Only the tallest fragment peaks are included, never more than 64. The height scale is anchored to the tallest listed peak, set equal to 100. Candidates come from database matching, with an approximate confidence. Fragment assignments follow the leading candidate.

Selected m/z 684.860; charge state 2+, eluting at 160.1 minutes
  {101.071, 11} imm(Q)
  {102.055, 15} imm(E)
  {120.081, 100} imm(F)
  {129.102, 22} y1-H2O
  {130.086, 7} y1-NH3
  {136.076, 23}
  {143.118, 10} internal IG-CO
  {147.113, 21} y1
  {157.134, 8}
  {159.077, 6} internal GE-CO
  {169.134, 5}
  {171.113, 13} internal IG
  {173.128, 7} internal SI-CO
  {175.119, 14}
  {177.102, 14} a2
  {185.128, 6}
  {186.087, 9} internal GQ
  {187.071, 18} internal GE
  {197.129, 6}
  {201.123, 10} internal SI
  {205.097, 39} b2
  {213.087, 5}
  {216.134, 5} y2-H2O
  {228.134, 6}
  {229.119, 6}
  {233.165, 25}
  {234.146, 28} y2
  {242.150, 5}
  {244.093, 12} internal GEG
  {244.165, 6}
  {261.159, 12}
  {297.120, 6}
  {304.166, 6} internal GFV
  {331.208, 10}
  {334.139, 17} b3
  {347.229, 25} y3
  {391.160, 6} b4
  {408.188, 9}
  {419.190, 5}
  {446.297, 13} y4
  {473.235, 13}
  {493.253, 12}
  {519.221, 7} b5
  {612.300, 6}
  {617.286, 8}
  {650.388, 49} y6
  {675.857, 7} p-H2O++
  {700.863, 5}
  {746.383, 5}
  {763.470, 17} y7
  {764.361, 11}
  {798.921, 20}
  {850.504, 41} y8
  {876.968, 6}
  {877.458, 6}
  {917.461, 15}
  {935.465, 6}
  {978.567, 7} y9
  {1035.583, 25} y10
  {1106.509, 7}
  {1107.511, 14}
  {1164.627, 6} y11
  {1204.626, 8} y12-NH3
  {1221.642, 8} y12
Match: FGEGQSIGFVLSK
Estimated probability: 99%
Modifications: none | Elemental formula: C63H97N15O19 | Bond coverage: 11 of 12 | Stretches of unproven order: G8-F9

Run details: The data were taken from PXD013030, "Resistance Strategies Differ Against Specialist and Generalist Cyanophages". Proteolytic enzyme: trypsin. Precursors were fragmented using HCD; instrument: Q Exactive.